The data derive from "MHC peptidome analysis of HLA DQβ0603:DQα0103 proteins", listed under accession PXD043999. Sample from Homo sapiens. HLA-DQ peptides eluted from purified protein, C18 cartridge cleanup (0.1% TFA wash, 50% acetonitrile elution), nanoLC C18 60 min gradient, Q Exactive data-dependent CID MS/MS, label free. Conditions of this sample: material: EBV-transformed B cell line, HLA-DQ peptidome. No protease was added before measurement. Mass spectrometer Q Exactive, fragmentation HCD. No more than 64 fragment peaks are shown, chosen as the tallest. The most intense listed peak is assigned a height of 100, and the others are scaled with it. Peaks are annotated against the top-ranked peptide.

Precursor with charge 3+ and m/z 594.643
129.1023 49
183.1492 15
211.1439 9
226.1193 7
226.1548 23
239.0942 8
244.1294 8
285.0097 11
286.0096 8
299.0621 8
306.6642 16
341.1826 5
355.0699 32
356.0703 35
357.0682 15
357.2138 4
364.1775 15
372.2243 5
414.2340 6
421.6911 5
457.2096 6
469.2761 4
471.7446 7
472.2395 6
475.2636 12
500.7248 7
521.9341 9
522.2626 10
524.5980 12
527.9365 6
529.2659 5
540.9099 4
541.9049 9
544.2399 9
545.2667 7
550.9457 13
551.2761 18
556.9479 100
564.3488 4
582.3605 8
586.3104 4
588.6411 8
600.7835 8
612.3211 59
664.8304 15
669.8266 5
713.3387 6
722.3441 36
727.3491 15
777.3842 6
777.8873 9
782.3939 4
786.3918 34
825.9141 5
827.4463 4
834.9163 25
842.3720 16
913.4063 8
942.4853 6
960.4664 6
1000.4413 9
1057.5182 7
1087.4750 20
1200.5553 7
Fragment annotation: {"a2": 183.1492, "b2": 211.1439, "int. PK": 226.1548, "int. KD": 244.1294, "y5++": 306.6642, "int. PKD": 341.1826, "int. DKL": 357.2138, "y6++": 364.1775, "int. KDK": 372.2243, "y7++": 421.6911, "y8++": 457.2096, "int. PKDK": 469.2761, "y4": 475.2636, "y9++": 500.7248, "y14+++": 524.5980, "y10++": 544.2399, "y15+++": 556.9479, "b5-H2O": 564.3488, "b5": 582.3605, "precursor-H2O+++": 588.6411, "y11++": 600.7835, "y5": 612.3211, "y12++": 664.8304, "y13-H2O++": 713.3387, "y13++": 722.3441, "y6": 727.3491, "y14-H2O++": 777.3842, "y14-H2O++ iso1": 777.8873, "y14++": 786.3918, "y15-H2O++": 825.9141, "y15++": 834.9163, "y7": 842.3720, "y8": 913.4063, "y9": 1000.4413, "y10": 1087.4750, "y11": 1200.5553}
Candidates:
* LPKDKLSSADDHRVNS, 99%
Modifications: none | Elemental formula: C74H124N24O27 | Calculated monoisotopic mass: 1780.9068 Da | Matched intensity: 64% | Bond coverage: 12 of 15 | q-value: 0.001 | Species: Homo sapiens | Measured neutral mass: 1780.907 Da